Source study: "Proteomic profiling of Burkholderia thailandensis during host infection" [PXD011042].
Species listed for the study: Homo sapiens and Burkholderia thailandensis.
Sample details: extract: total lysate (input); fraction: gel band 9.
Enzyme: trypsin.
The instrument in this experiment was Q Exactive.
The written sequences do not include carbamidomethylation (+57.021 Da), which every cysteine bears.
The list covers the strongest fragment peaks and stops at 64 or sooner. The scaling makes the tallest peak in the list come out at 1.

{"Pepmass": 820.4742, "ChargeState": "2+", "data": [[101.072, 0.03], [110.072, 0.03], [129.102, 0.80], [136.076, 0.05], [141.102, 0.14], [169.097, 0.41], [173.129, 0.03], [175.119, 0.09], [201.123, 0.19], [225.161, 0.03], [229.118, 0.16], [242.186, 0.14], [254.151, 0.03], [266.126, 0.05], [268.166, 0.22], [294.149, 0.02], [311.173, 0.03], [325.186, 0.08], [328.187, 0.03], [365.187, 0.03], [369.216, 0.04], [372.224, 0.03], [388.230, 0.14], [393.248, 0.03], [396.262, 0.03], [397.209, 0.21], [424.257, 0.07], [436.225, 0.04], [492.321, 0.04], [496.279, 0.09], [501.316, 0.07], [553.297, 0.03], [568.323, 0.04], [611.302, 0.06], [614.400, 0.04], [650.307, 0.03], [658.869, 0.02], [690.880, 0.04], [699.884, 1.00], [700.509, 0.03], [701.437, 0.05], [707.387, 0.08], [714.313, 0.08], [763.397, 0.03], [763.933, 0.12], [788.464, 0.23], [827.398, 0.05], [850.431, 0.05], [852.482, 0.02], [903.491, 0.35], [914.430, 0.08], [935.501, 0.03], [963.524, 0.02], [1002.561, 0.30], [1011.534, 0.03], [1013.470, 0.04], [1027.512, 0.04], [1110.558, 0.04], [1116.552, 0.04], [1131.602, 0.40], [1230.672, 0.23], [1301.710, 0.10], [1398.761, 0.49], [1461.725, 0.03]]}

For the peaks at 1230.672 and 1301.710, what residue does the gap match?
The spacing comes out at 71.038. That corresponds to alanine (A), residue mass 71.037.

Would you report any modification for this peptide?
The answer is no.

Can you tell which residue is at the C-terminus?
R = arginine.

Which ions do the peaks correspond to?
{"y1 +R": 175.12, "y4 +GGV": 388.23, "y5 +I": 501.32, "y6 +L": 614.40, "y7 +S": 701.44, "y8 +S": 788.46, "y9 +D": 903.49, "y10 +V": 1002.56, "y11 +E": 1131.60, "y12 +V": 1230.67, "y13 +A": 1301.71, "y14 +P": 1398.76, "y14++": 699.88, "y15++ +K": 763.93, "b2 +LK": 242.19, "b8": 852.48, "y14-H2O++": 690.88, "b2-NH3": 225.16, "b4-NH3": 393.25, "b5-NH3": 492.32, "int(PA-CO)": 141.10, "int(PA)": 169.10, "int(SL-CO)": 173.13, "int(SL)": 201.12, "int(VE)": 229.12, "int(PAV)": 268.17, "int(VEV)": 328.19, "int(KPAV)": 396.26, "int(PAVE)": 397.21, "int(PAVEV)": 496.28, "int(PAVEVD)": 611.30}

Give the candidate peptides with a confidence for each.
LKPAVEVDSSLIGGVR
ID confidence: confident, 99%